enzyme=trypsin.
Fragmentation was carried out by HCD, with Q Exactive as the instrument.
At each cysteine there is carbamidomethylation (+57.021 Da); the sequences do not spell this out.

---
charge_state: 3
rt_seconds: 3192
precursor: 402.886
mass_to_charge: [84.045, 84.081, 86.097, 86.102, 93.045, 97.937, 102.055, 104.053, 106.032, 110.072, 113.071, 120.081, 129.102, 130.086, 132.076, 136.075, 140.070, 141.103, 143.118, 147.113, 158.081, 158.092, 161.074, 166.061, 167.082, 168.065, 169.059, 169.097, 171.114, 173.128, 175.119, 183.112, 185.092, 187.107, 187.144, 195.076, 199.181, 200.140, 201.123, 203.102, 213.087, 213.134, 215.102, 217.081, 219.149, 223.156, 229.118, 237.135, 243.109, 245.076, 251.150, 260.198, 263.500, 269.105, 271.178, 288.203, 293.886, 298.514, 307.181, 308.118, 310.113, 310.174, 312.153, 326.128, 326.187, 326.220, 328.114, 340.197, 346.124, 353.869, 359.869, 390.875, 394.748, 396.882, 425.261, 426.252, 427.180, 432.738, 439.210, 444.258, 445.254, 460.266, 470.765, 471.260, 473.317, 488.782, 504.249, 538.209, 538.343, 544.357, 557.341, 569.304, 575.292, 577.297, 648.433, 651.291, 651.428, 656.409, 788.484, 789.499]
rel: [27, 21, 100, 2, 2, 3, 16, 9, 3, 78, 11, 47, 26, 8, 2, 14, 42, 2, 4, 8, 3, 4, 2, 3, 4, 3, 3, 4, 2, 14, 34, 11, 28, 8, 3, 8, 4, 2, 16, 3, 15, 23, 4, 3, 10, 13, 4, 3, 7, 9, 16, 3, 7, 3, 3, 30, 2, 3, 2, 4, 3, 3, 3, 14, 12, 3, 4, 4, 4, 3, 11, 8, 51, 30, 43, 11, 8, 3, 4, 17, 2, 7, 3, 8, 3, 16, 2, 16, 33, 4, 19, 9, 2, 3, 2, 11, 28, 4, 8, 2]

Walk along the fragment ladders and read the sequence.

A precursor at m/z 402.886 with charge 3+ means a neutral mass of 1205.636 Da.

y ions, from the C-terminus, starting at water plus a proton (19.018):
y1 175.119: +156.101 = R
y2 288.203: +113.084 = L/I
y3 425.261: +137.058 = H
y4 538.343: +113.082 = L/I
y5 651.428: +113.085 = L/I
y6 788.484: +137.056 = H
From the last y ion up to MH+: 418.16 = a stretch that the mass alone does not identify

So far the sequence reads <gap 418.16>HLLHLR, with masses in place of the unread parts. Read L as L or I.

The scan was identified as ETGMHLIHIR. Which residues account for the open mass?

418.16 = ETGM (calculated 418.152)
Its calculated mass is 1205.634 Da, and the precursor gives 1205.636.

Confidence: secure
Annotated peaks: y1 = 175.119, y2 = 288.203, y3 = 425.261, y3²⁺ = 213.134, y4 = 538.343, y5 = 651.428, y5²⁺ = 326.220, y6 = 788.484, y6²⁺ = 394.748, y7²⁺ = 460.266, y7³⁺ = 307.181, y8²⁺ = 488.782, y8³⁺ = 326.187, y9³⁺ = 359.869, y1-NH3 = 158.092, y2-NH3 = 271.178, b2-H2O = 213.087, b5-H2O = 538.209, b6-H2O = 651.291, a1 = 102.055, a2 = 203.102, p-H2O³⁺ = 396.882, internal HL-CO = 223.156, internal HL = 251.150, internal MH = 269.105, internal GMH = 326.128, internal GMHL = 439.210, imm(E-H2O) = 84.045, imm(L/I) = 86.097, imm(M) = 104.053, imm(H) = 110.072